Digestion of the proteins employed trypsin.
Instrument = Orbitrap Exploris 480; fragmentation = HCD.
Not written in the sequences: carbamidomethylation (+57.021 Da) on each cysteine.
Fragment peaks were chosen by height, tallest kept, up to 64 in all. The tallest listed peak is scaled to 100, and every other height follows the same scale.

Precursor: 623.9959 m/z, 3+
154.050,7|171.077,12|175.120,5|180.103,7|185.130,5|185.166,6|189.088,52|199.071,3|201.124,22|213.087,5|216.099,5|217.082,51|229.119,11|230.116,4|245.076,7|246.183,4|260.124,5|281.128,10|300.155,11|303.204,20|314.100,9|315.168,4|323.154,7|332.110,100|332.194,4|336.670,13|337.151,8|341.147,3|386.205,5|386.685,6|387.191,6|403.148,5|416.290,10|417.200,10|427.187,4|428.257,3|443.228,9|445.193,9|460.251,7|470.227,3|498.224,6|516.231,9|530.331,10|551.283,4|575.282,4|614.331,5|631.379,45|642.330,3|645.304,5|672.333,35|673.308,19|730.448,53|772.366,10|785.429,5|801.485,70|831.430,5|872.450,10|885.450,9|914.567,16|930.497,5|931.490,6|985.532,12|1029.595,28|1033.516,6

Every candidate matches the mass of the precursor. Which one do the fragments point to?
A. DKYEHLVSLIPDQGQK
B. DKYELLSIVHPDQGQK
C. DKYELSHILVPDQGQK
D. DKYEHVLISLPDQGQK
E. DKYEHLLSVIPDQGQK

DKYEHVLISLPDQGQK, choice D. Matched b and y fragment ions: 10 for A, 5 for B, 6 for C, 12 for D and 7 for E.

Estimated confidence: 0.99
Peak identities: 315.168 (y3-NH3); 332.194 (y3); 336.670 (y6(2+)); 337.151 (b5(2+)); 386.685 (b6(2+)); 443.228 (b7(2+)); 460.251 (y4); 575.282 (y5); 672.333 (y6); 772.366 (b6); 872.450 (y8); 885.450 (b7); 985.532 (y9)